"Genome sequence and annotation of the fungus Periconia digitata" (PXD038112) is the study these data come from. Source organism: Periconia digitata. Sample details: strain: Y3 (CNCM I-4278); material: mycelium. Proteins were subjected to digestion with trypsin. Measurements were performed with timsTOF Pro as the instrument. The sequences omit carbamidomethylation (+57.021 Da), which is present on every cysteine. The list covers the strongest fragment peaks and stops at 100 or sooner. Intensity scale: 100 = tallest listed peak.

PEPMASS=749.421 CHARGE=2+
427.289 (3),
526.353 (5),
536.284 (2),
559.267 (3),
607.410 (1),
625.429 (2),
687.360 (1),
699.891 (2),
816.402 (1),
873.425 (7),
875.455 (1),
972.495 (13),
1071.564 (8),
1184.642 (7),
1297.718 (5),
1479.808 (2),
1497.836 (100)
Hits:
1. VTLLVVGEKPGEEK	99%
Modified residues: none; Explained intensity: 98%; Observed mass: 1496.827 Da; Order not shown by the fragments: P10-K14
What each peak is:
1497.836,parent
972.495,y9
1071.564,y10
1184.642,y11
873.425,y8
1297.718,y12
526.353,b5
559.267,y5
427.289,b4
699.891,y13²⁺
625.429,b6
536.284,y10²⁺
687.360,y6
816.402,y7
607.410,b6-H2O